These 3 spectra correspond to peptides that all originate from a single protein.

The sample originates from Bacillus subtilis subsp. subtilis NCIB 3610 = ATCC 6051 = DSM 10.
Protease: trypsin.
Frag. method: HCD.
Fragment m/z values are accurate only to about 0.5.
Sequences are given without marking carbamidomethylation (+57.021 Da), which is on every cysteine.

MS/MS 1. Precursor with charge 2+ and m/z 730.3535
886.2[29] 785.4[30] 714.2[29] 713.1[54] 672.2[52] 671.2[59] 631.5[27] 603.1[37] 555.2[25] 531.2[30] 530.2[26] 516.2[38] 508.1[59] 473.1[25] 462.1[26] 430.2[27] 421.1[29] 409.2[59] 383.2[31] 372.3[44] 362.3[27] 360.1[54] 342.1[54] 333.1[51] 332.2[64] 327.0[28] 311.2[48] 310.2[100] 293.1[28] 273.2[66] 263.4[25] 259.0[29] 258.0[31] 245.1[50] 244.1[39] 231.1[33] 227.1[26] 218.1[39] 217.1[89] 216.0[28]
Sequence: TDDENTLYVVYK
Estimated probability: 0.98
Fragment ions: b2 217.1 | y2-NH3 293.1 | y2 310.2 | b3 332.2 | y3 409.2 | y4 508.1 | y5 671.2

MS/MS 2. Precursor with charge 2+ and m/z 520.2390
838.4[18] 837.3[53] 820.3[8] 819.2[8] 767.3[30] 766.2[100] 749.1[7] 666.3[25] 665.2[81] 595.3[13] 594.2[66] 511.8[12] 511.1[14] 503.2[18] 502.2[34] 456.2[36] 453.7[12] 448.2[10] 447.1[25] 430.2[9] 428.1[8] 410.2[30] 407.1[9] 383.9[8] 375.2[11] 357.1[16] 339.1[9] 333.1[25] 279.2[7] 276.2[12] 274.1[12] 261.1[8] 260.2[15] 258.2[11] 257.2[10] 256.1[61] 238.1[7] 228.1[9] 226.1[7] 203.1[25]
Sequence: DSATAFNGEK
Estimated probability: 0.99
Fragment ions: b2 203.1 | b3-H2O 256.1 | y2-H2O 258.2 | b3 274.1 | y2 276.2 | y3 333.1 | b4-H2O 357.1 | b4 375.2 | y7^2 383.9 | b5-H2O 428.1 | y4-NH3 430.2 | y4 447.1 | y4+i 448.2 | precursor-H2O^2 511.1 | y5 594.2 | y5+i 595.3 | y6 665.2 | y6+i 666.3 | y7 766.2 | y7+i 767.3 | y8-H2O 819.2 | y8-NH3 820.3 | y8 837.3 | y8+i 838.4

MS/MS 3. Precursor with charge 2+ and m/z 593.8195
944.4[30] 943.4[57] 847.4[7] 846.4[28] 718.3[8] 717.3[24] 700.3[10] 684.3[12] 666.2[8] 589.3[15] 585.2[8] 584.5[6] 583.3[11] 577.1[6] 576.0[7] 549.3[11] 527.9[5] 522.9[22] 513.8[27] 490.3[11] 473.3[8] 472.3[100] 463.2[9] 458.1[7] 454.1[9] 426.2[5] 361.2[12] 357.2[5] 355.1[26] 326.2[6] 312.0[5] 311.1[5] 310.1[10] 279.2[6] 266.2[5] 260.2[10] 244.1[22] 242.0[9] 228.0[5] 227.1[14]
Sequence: AATPEQVETIK
Estimated probability: 0.99
Fragment ions: b3 244.1 | y2 260.2 | y3 361.2 | y8-H2O^2 463.2 | y8^2 472.3 | y4 490.3 | y9-H2O^2 513.8 | y9^2 522.9 | y10-H2O^2 549.3 | y5 589.3 | y6-NH3 700.3 | y6 717.3 | y6+i 718.3 | y7 846.4 | y7+i 847.4 | y8 943.4 | y8+i 944.4

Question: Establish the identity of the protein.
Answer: Phosphoribosylaminoimidazole-succinocarboxamide synthase (purC, P12046).

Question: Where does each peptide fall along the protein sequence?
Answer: TDDENTLYVVYK (20-31), DSATAFNGEK (32-41), AATPEQVETIK (144-154).

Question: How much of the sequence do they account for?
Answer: 14% of the protein: 33 of 241 residues.